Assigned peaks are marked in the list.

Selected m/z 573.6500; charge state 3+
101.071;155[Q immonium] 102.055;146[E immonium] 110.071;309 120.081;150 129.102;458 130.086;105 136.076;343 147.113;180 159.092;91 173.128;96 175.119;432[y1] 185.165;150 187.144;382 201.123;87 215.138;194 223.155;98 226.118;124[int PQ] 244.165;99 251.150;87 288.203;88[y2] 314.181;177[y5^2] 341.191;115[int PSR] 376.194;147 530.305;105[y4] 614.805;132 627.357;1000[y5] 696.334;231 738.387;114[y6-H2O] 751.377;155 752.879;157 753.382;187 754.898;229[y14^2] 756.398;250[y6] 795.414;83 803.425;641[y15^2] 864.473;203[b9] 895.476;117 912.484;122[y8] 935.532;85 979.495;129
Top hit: LPSRPGAQGVEPQNLR - high
Modifications: none | Molecular formula: C73H123N25O23 | Calculated mass: 1717.9224 Da | Bonds covered: 9 of 15 | Source protein: Transcriptional repressor p66-beta (GATAD2B, Q8WXI9) | Precursor neutral mass: 1717.928 Da | Residues the ladder does not order: S3-Q8, Q13-N14

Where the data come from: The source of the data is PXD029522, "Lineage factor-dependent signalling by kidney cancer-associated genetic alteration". Taxonomy: Homo sapiens. Experimental condition: material: cells; health: clear cell renal cell carcinoma; treatment: anti-PAX8 pull-down. Digestion of the proteins employed trypsin. Instrument: Q Exactive, HCD.